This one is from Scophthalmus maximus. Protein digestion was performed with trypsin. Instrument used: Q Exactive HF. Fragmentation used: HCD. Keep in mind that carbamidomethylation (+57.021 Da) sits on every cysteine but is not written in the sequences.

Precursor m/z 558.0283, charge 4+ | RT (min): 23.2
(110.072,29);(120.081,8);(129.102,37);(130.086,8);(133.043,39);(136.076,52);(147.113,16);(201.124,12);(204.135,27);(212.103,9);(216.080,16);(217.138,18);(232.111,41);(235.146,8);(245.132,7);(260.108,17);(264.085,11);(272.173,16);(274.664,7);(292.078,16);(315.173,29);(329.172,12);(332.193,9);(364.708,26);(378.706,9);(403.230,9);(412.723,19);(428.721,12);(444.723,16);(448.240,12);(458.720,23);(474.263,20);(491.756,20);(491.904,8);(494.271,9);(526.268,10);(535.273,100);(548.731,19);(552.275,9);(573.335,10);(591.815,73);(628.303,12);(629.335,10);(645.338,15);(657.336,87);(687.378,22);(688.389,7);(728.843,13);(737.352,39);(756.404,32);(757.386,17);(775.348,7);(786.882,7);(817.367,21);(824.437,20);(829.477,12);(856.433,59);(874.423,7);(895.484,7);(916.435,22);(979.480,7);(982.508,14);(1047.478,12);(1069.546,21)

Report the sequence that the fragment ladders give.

The neutral mass calculated from the precursor m/z 558.0283 and charge 4+ is 2228.084 Da.

y ions in order from the C-terminus, measured from water plus a proton (19.018):
y1 147.113: +128.095 = K
y2 204.135: +57.022 = G
y3 332.193: +128.058 = Q
y4 403.230: +71.037 = A
y5 474.263: +71.033 = A
y6 573.335: +99.072 = V
y7 687.378: +114.043 = N
y8 824.437: +137.059 = H
y10 982.508: +158.071 = a mass that would fit A + S, or G + T
y11 1069.546: +87.038 = S
Remaining mass between the last y ion and MH+: 1159.55 = a gap of unknown composition

Here is the b series, read from the N-terminus and starting from a proton (1.007):
b? 494.271: +493.264 = a gap of unknown composition
b? 657.336: +163.065 = Y
b? 756.404: +99.068 = V
b? 916.435: +160.031 = C(+57.02)
b? 1047.478: +131.043 = M

Given the precursor mass, the b ion at 1047.478 and the y ion at 1069.546 break bonds that are 113.07 apart: L/I

Together the steps give <493.264>YVCMLS<158.071>HNVAAQGK, with each open stretch written as its mass. Any L could be I.

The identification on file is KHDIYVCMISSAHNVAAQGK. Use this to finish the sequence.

Gap 493.264 -> KHDI (493.265)
Gap 158.071 -> SA (158.069)
Total: 2228.083 Da calculated, 2228.084 Da from the precursor.

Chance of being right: 99%
What each peak is: immonium H at 110.072, y1-H2O at 129.102, y1-NH3 at 130.086, immonium C(cam) at 133.043, immonium Y at 136.076, y1 at 147.113, int(IS) at 201.124, y2 at 204.135, int(MI-CO) at 217.138, int(VC-CO) at 232.111, int(MI) at 245.132, int(VC) at 260.108, int(CM-CO) at 264.085, int(CM) at 292.078, b5^2+ at 329.172, y3 at 332.193, b6^2+ at 378.706, y4 at 403.230, y8^2+ at 412.723, y9^2+ at 448.240, b7^2+ at 458.720, y5 at 474.263, y10^2+ at 491.756, y14^3+ at 491.904, b4 at 494.271, y11-H2O^2+ at 526.268, y11^2+ at 535.273, y6 at 573.335, y12^2+ at 591.815, b5 at 657.336, y7 at 687.378, y14-NH3^2+ at 728.843, y14^2+ at 737.352, b6 at 756.404, y15^2+ at 786.882, y8 at 824.437, b7 at 916.435, y10 at 982.508, b8 at 1047.478, y11 at 1069.546